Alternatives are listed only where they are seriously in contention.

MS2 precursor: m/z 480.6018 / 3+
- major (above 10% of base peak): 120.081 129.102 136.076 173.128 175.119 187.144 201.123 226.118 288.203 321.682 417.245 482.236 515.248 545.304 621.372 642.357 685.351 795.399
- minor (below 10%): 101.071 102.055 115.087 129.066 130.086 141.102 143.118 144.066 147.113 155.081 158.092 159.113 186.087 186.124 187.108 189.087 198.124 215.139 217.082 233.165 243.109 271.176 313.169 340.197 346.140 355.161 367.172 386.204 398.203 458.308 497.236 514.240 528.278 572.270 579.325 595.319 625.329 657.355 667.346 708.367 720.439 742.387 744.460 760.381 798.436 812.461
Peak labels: {"y1 +R": 175.119, "y2 +L": 288.203, "y4 +AE(+57.02)": 545.304, "y5 +P": 642.357, "y5²⁺": 321.682, "y7 +GI": 812.461, "b3 +KAA": 271.176, "b4 +D": 386.204, "b5 +E": 515.248, "b7 +IG": 685.351, "b8 +I": 798.436, "y1-NH3": 158.092, "y4-NH3": 528.278, "y5-NH3": 625.329, "y5-NH3²⁺": 313.169, "b5-H2O": 497.236, "b7-H2O": 667.346, "a7": 657.355, "internal-PAE(+57.02)": 355.161, "imm E": 102.055}
Call: KAADEIGIPAE(+57.02)LR - 0.50
Observed mass: 1438.784 Da

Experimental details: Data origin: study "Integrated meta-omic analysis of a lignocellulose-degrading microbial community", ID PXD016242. Sample details: organism: SEM1b microbial consortium (Ruminiclostridium thermocellum, Coprothermobacter proteolyticus, Methanothermobacter thermautotrophicus and others); material: cells from culture; medium: spruce cellulose medium; time: 23 h. The proteins underwent trypsin digestion. Mass spectrometer: Q Exactive. Fragmentation method: HCD.